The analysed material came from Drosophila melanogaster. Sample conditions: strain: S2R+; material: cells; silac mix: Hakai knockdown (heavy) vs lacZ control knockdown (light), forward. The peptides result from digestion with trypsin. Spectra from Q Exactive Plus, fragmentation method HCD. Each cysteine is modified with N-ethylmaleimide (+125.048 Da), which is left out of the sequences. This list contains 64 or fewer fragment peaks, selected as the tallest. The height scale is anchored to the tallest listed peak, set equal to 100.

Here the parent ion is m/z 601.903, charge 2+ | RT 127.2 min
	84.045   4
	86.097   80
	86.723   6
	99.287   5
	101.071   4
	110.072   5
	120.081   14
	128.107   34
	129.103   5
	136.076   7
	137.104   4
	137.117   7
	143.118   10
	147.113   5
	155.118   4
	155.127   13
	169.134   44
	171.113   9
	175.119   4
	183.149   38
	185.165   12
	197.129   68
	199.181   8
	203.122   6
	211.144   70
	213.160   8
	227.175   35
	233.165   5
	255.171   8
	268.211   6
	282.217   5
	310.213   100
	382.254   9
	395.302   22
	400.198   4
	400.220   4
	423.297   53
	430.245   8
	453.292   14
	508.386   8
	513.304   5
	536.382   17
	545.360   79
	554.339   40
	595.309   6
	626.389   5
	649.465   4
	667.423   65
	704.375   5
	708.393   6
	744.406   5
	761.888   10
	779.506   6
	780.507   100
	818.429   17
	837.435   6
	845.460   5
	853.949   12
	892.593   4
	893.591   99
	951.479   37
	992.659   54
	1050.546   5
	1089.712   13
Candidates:
1) LPVILITANLK(+8), probability 0.99
Modifications: a heavy SILAC label on K11
Chemical formula: C51[13C]6H103N11[15N]2O14
Cleavages seen: 10 of 10
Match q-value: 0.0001
Observed mass: 1201.791 Da
Assigned peaks:
- y1, 155.127
- y2, 268.211
- y3, 382.254
- y4, 453.292
- y5, 554.339
- y6, 667.423
- y7, 780.507
- y8, 893.591
- y9, 992.659
- y10, 1089.712
- y10 2+, 545.360
- b2, 211.144
- b3, 310.213
- b4, 423.297
- b5, 536.382
- b6, 649.465
- y1-H2O, 137.117
- a2, 183.149
- a3, 282.217
- a4, 395.302
- a5, 508.386
- internal-PV-CO, 169.134
- internal-VI-CO, 185.165
- internal-PV, 197.129
- internal-IL-CO, 199.181
- internal-VI, 213.160
- internal-IL, 227.175
- internal-ITAN, 400.220
- imm L/I, 86.097